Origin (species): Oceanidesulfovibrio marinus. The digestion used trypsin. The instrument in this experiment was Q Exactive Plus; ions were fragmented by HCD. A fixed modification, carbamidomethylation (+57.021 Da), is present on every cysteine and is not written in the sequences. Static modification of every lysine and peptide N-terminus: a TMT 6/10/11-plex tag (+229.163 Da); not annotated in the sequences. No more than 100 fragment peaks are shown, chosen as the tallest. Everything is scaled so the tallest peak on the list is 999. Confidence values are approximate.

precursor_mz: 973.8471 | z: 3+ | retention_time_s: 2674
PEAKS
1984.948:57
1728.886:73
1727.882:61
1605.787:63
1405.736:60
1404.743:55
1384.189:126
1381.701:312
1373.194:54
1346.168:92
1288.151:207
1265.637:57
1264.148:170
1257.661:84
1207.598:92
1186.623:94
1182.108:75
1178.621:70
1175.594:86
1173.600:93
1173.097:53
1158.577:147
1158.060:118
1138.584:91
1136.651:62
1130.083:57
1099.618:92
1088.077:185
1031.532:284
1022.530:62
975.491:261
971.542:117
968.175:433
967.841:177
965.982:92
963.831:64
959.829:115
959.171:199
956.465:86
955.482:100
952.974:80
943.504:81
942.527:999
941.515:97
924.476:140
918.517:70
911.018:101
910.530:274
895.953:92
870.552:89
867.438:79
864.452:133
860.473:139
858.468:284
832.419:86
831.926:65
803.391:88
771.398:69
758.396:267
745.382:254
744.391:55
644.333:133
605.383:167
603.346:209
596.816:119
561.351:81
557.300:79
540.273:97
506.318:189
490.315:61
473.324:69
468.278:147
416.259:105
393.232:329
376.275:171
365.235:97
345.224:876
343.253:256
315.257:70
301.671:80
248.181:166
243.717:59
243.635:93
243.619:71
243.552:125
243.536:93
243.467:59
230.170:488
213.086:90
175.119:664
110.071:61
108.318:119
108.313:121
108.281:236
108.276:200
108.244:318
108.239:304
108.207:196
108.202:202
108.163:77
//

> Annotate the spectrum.
175.12 [y1]; 345.22 [y3]; 557.30 [y5]; 644.33 [y6]; 745.38 [y7]; 858.47 [y8]; 971.54 [y9]; 1186.62 [y11]; 1257.66 [y12]; 1404.74 [y13]; 1727.88 [y16]; 864.45 [y16++]; 1984.95 [y18]; 1158.06 [y21++]; 1207.60 [y22++]; 1264.15 [y23++]; 393.23 [b1]; 506.32 [b2]; 605.38 [b3]; 468.28 [b6++]; 596.82 [b8++]; 758.40 [b11++]; 831.93 [b12++]; 867.44 [b13++]; 924.48 [b14++]; 1031.53 [b16++]; 1088.08 [b17++]; 1138.58 [b18++]; 1182.11 [b19++]; 1288.15 [b21++]; 1373.19 [b23++]; 540.27 [y5-NH3]; 918.52 [b6-NH3]; 1175.59 [b8-NH3]; 965.98 [b15-H2O++]; 1022.53 [b16-H2O++]; 1130.08 [b18-NH3++]; 1173.10 [b19-H2O++]; 1173.60 [b19-NH3++]; 365.24 [a1]; 967.84 [precursor-H2O+++]; 968.18 [precursor-NH3+++]; 213.09 [int(PD)]; 230.17 [intact tag]; 1405.74 [y13 M+1]; 1728.89 [y16 M+1]

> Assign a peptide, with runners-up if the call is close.
1. YLVSSRPCPPEFANTIITSPDAVR - near certain, 99%